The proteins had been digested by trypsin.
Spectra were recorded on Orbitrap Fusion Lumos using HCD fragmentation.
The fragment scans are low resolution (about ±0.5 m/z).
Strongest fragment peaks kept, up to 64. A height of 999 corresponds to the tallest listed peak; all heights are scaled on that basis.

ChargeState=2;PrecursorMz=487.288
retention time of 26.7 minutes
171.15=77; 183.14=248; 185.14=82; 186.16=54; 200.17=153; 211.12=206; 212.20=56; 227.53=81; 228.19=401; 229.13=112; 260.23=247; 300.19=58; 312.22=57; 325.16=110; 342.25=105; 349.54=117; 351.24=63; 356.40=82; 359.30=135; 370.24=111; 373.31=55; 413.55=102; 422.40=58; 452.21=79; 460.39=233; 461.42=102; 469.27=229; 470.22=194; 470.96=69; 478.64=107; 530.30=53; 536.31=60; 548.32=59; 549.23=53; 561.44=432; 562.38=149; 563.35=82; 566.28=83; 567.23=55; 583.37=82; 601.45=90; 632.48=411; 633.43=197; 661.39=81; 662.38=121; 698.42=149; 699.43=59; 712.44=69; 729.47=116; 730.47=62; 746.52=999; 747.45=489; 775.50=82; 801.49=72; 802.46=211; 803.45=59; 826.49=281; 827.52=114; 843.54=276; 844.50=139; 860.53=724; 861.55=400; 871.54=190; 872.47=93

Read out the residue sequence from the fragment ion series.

From precursor m/z 487.288 and charge 2+, the neutral mass comes to 972.561 Da.

From the C-terminus, the y series, with water plus one proton (19.018) as its origin:
y2 260.23: +241.21 = possibly K/Q + L/I
y3 359.30: +99.07 = V
y4 460.39: +101.09 = T
y5 561.44: +101.05 = T
y6 632.48: +71.04 = A
y7 746.52: +114.04 = N
y8 860.53: +114.01 = N
Whole peptide (MH+) minus the last y ion: 113.04 = L/I

b series, N-terminal residue first, counted from a proton (1.007):
b2 228.19: +227.18 = possibly A + R, or K/Q + V, or L/I + N
b3 342.25: +114.06 = N

Result: LNNATTV{241.21}, incomplete where a mass is shown. L stands for leucine or isoleucine, which have the same mass.

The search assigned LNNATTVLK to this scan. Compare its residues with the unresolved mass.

- LK: calculated 241.179, observed 241.21
Whole peptide: calculated 972.560 Da, measured 972.561.

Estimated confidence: very strong, 99%
Explained peaks: 746.52 [y7], 860.53 [y8], 747.45 [y7 isotope], 561.44 [y5], 632.48 [y6], 228.19 [b2], 861.55 [y8 isotope], 843.54 [y8-NH3], 260.23 [y2], 460.39 [y4], 211.12 [b2-NH3], 633.43 [y6 isotope], 200.17 [a2], 562.38 [y5 isotope], 844.50 [y8-NH3 isotope], 359.30 [y3], 729.47 [y7-NH3], 325.16 [b3-NH3], 342.25 [b3], 730.47 [y7-NH3 isotope]